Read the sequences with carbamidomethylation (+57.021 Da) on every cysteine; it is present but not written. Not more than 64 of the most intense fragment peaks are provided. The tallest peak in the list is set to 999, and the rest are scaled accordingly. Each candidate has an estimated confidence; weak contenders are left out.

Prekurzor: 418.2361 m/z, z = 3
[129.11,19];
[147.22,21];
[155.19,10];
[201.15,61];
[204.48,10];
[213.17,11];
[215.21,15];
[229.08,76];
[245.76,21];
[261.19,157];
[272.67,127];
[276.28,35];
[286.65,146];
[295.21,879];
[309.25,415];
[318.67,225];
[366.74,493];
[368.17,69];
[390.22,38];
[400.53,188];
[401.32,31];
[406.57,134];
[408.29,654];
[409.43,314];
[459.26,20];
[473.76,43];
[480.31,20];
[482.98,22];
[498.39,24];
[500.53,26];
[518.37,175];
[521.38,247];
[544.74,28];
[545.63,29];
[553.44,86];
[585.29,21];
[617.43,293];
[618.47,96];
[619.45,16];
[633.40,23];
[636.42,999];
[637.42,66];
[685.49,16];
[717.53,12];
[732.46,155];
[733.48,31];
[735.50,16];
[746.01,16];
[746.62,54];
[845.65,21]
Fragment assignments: 147.22: y1 +K, 261.19: y2 +N, 408.29: y3 +F, 521.38: y4 +L, 636.42: y5 +D, 318.67: y5²⁺, 735.50: y6 +V, 368.17: y6²⁺, 553.44: y9²⁺ +KEL, 276.28: b2 +FK, 518.37: b4 +EL, 617.43: b5 +V, 309.25: b5²⁺, 732.46: b6 +D, 366.74: b6²⁺, 845.65: b7 +L, 390.22: y3-H2O, 480.31: y8-H2O²⁺, 618.47: b5 isotope, 637.42: y5 isotope, 733.48: b6 isotope
Possible sequences:
1. FKELVDLFNK - 99%
Calculated monoisotopic mass: 1251.6863 Da
Error: +0.1 ppm
Share of listed intensity explained: 64%
Protein match: non-specific protein-tyrosine kinase (capB, A0A0H3K5M2)
Position in protein: 143-152
Observed mass: 1251.686 Da
Stretches of unproven order: E3-L4

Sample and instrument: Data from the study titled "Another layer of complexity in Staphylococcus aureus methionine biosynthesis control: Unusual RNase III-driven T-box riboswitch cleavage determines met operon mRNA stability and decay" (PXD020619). Species: Staphylococcus aureus subsp. aureus str. Newman. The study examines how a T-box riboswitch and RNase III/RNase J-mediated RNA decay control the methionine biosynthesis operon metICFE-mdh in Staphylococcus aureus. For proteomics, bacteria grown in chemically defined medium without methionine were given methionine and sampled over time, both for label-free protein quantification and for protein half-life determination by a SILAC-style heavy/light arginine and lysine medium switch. Sample details: strain: Newman; material: cells; medium: chemically defined medium without methionine; treatment: methionine addition after methionine deprivation; dose: 10 mM methionine. The enzyme used for digestion was trypsin. MS2 resolution: low (0.5 m/z tolerance).